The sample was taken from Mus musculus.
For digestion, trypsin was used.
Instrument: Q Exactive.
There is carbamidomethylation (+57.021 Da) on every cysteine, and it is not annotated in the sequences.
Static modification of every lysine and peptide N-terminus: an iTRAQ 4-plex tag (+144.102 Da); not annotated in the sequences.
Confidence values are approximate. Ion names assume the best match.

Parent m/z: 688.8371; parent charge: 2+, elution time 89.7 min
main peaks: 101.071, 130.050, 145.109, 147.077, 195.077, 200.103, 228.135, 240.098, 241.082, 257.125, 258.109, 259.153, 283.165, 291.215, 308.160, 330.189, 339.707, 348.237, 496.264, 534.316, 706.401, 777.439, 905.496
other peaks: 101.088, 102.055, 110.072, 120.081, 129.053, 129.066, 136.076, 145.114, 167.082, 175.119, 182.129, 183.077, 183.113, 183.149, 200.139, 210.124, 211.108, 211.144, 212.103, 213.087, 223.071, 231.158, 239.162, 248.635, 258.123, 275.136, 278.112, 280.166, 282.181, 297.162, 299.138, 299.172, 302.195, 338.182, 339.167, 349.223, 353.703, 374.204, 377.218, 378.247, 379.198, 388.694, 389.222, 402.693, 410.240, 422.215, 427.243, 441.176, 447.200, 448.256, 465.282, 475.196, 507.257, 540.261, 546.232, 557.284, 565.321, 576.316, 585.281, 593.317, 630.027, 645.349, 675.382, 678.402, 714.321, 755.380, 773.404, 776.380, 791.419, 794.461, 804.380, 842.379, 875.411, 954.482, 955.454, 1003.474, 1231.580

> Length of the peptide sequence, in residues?
It has 11 residues.

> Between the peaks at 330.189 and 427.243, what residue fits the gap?
The gap amounts to 97.054; the matching residue is proline (P) at residue mass 97.053.

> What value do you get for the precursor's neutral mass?
From (m/z − 1.00728) × 2 we get 1375.660 Da.

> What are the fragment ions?
ion	m/z
y1 +Q	147.08
y2 +Q	275.14
y3 +V	374.20
b2 +GQ	330.19
b3 +P	427.24
b6 +S[Phospho]PL	804.38
b7 +A	875.41
b8 +Q	1003.47
y1-H2O	129.07
y1-NH3	130.05
y2-H2O	257.13
y2-NH3	258.11
b4-H3PO4	496.26
b5-H3PO4	593.32
b6-H3PO4	706.40
b7-H3PO4	777.44
b8-H3PO4	905.50
a2	302.20
a6	776.38
internal PLA	282.18
internal AQV	299.17
internal PLAQ	410.24
internal PS[Phospho]PL	475.20
internal PS[Phospho]PLA	546.23
imm(Q)	101.07
whole tag	145.11

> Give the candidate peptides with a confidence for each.
GQPS[Phospho]PLAQVQQ
Estimated confidence: 0.99
Also possible: none